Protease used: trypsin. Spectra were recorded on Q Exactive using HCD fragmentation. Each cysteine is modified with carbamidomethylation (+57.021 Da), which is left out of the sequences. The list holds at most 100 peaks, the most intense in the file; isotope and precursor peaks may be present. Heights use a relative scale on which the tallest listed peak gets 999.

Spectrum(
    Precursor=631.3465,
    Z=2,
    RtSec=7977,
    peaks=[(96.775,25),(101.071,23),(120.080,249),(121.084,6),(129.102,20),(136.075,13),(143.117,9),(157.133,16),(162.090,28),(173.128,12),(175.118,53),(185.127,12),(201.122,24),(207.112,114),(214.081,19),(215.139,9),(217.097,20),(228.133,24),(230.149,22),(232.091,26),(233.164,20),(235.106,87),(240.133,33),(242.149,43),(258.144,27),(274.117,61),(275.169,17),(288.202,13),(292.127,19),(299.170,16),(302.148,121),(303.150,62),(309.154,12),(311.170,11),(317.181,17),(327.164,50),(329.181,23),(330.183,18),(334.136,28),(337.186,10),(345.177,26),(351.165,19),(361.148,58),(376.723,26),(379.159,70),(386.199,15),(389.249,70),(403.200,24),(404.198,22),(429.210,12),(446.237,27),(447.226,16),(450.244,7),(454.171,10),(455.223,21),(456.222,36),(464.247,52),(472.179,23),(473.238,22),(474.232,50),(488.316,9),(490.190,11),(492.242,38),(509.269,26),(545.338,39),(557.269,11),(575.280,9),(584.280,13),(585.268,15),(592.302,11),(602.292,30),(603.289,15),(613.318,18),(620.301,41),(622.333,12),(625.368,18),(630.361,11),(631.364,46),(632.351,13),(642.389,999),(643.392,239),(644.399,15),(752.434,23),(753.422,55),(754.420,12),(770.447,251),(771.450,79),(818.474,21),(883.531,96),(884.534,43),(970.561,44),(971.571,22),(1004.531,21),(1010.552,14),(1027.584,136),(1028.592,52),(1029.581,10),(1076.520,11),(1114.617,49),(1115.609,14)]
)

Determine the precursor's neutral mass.
1260.678 Da, which is the difference m/z − 1.00728 multiplied by 2.

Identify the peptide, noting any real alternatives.
FSGSLQPGVTLR
P(correct): 0.99
Not ruled out: none in contention

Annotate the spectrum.
642.389  y6
770.447  y7
120.080  Imm-F
643.392  y6 isotope
1027.584  y10
207.112  a2
883.531  y8
235.106  b2
771.450  y7 isotope
379.159  b4
389.249  y3
274.117  b3-H2O
361.148  b4-H2O
753.422  y7-NH3
175.118  y1
1028.592  y10 isotope
464.247  a5
474.232  b5-H2O
1114.617  y11
970.561  y9
242.149  int(LQ)
884.534  y8 isotope
620.301  b6
545.338  y5
492.242  b5
240.133  int(GSL-H2O)
602.292  b6-H2O
258.144  int(GSL)
232.091  int(SGS)
376.723  y7-H2O++
345.177  int(SGSL)
201.122  int(SL)
752.434  y7-H2O
329.181  int(SLQ)
101.071  Imm-Q
971.571  y9 isotope
217.097  b2-H2O
351.165  a4
292.127  b3
214.081  int(SGS-H2O)
625.368  y6-NH3
644.399  y6 2nd isotope
386.199  int(GSLQ)
1010.552  y10-NH3
288.202  y2
173.128  int(SL-CO)
754.420  y7-NH3 isotope
311.170  int(SLQ-H2O)
592.302  a6
215.139  int(TL)
488.316  y4
121.084  Imm-F isotope